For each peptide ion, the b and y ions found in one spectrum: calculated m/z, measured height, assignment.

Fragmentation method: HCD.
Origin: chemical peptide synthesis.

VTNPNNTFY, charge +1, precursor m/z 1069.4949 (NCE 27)
201.123 1 b2
315.166 11 b3
329.150 4 y2
412.219 4 b4
526.262 11 b5
544.240 4 y4
640.305 13 b6
658.283 2 y5
741.353 21 b7
755.336 100 y6
869.379 16 y7
888.421 11 b8

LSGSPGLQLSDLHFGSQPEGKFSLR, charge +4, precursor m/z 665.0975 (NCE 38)
175.119 59 y1
201.123 68 b2
258.145 19 b3
288.203 11 y2
345.177 13 b4
375.235 11 y3
467.261 38 y8²⁺
522.303 34 y4
603.317 13 y11²⁺
676.852 28 y12²⁺
707.420 42 y6
745.381 32 y13²⁺
771.738 14 y21³⁺
801.923 12 y14²⁺
836.462 21 y7
859.436 12 y15²⁺
902.952 20 y16²⁺
933.515 100 y8
959.495 34 y17²⁺
1023.524 9 y18²⁺
1061.574 12 y9
1108.577 12 y20²⁺
1148.606 14 y10
1205.627 48 y11
1352.696 42 y12

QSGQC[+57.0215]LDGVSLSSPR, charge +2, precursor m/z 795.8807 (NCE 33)
175.119 25 y1
216.098 15 b2
272.172 32 y2
273.119 33 b3
359.204 27 y3
401.178 28 b4
446.236 44 y4
515.780 1 y10²⁺
559.320 21 y5
561.209 3 b5
595.795 1 y11²⁺
646.352 100 y6
674.293 2 b6
745.420 16 y7
789.320 3 b7
802.442 99 y8
917.469 92 y9
945.409 2 b9
1030.553 52 y10
1190.583 52 y11
1232.558 9 b12
1318.642 4 y12
1375.663 24 y13
1462.695 6 y14

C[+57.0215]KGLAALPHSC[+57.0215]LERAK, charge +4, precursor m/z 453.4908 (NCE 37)
147.113 52 y1
218.150 6 y2
289.133 13 b2
334.171 7 y8³⁺
346.154 14 b3
366.522 8 y9³⁺
374.251 10 y3
432.224 8 y7²⁺
459.238 16 b4
500.753 72 y8²⁺
503.294 19 y4
518.274 73 b10²⁺
530.276 24 b5
549.280 68 y9²⁺
601.313 42 b6
605.822 6 y10²⁺
616.378 14 y5
641.340 4 y11²⁺
676.859 4 y12²⁺
714.397 6 b7
776.408 26 y6
863.440 100 y7
1000.499 16 y8
1097.552 13 y9